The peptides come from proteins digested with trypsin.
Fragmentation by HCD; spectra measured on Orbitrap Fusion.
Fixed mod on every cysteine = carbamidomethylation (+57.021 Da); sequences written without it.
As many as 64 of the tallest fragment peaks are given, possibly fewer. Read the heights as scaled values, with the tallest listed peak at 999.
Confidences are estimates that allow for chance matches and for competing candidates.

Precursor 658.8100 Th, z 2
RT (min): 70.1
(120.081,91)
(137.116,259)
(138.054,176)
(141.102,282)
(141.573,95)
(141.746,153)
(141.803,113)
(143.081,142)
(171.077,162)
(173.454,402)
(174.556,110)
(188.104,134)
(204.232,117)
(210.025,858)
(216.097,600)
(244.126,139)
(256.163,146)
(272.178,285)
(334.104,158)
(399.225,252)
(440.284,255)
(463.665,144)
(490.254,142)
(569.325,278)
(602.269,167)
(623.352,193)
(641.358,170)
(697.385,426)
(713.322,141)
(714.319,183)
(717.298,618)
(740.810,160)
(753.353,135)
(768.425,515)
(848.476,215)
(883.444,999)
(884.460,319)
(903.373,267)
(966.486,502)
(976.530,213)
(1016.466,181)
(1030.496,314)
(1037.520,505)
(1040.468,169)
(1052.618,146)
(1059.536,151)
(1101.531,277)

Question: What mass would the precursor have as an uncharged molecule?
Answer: Subtract 1.00728 from the m/z and multiply the result by 2: 1315.605 Da.

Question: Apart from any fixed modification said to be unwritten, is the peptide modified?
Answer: Yes (oxidation on M4 and a heavy SILAC label on R12).

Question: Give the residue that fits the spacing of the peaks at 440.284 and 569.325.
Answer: Observed difference: 129.041. Matching residue: glutamate (E). Residue mass: 129.043.

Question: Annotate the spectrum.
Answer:
ion	m/z
a2	188.104
b2	216.097
y2	256.163
int. AM(ox)D	334.104
y4	440.284
y5	569.325
y6	697.385
y7	768.425
y8	883.444
y9-CH4SO	966.486
y9	1030.496
y10-CH4SO	1037.520
y10	1101.531

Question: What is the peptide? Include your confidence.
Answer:
* NTAM(ox)DAQEALAR(+10) (99%)

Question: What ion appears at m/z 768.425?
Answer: The peak at m/z 768.425 is the ion y7, which here means the last 7 residues (AQEALAR), charge 1+.

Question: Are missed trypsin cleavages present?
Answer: Zero missed sites.

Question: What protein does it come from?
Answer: Arginine/serine-rich coiled-coil protein 2 (RSRC2, Q7L4I2), residues 230 to 241.

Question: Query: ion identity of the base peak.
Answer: Assignment for m/z 883.444: y8, i.e. the last 8 residues (DAQEALAR), charge 1+.